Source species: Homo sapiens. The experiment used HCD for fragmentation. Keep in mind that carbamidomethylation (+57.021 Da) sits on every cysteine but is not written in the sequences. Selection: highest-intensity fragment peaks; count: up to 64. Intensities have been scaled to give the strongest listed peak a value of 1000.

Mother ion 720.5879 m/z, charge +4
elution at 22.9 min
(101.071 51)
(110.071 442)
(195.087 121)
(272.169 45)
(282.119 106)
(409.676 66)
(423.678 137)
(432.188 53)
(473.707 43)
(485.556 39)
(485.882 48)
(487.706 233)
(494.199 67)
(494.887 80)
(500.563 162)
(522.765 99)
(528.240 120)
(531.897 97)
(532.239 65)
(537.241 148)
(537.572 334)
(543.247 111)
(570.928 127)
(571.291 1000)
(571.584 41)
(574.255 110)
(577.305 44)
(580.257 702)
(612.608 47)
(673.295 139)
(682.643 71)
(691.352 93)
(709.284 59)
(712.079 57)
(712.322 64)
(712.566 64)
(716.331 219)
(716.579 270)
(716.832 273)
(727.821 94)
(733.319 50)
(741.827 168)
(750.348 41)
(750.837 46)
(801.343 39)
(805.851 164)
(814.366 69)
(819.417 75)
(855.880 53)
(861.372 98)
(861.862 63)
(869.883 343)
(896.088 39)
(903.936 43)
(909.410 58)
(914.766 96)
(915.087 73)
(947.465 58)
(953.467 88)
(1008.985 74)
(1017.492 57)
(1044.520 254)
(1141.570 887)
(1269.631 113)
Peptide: HGSPDQSHQVTGNHQQPPQQNTGFPR
Est. probability: 0.99
Monoisotopic mass: 2878.3244 Da | Precursor error: -0.6 ppm | Share of listed intensity explained: 81% | Source protein: Caprin-1 (CAPRIN1, Q14444) | Position in protein: 574-599 | Protein's organism: Homo sapiens | Observed mass: 2878.322 Da
Fragment annotation:
(101.071 51) imm. Q
(110.071 442) imm. H
(195.087 121) b2
(272.169 45) y2
(282.119 106) b3
(409.676 66) n/a
(423.678 137) b8(2+)
(432.188 53) n/a
(473.707 43) n/a
(485.556 39) n/a
(485.882 48) n/a
(487.706 233) b9(2+)
(494.199 67) b5
(494.887 80) b14(3+)
(500.563 162) n/a
(522.765 99) y9(2+)
(528.240 120) b10-H2O(2+)
(531.897 97) n/a
(532.239 65) n/a
(537.241 148) b10(2+)
(537.572 334) b15(3+)
(543.247 111) n/a
(570.928 127) n/a
(571.291 1000) y10(2+)
(571.584 41) n/a
(574.255 110) n/a
(577.305 44) y5
(580.257 702) b16(3+)
(612.608 47) b17(3+)
(673.295 139) b13(2+)
(682.643 71) n/a
(691.352 93) y6
(709.284 59) b7
(712.079 57) n/a
(712.322 64) n/a
(712.566 64) n/a
(716.331 219) precursor-NH3(4+)
(716.579 270) precursor-NH3(4+) M+1
(716.832 273) precursor-NH3(4+) M+2
(727.821 94) n/a
(733.319 50) b14-NH3(2+)
(741.827 168) b14(2+)
(750.348 41) n/a
(750.837 46) n/a
(801.343 39) n/a
(805.851 164) b15(2+)
(814.366 69) n/a
(819.417 75) y7
(855.880 53) n/a
(861.372 98) b16-NH3(2+)
(861.862 63) n/a
(869.883 343) b16(2+)
(896.088 39) n/a
(903.936 43) y16(2+)
(909.410 58) b17-H2O(2+)
(914.766 96) y25(3+)
(915.087 73) n/a
(947.465 58) y8
(953.467 88) y17(2+)
(1008.985 74) y18-NH3(2+)
(1017.492 57) y18(2+)
(1044.520 254) y9
(1141.570 887) y10
(1269.631 113) y11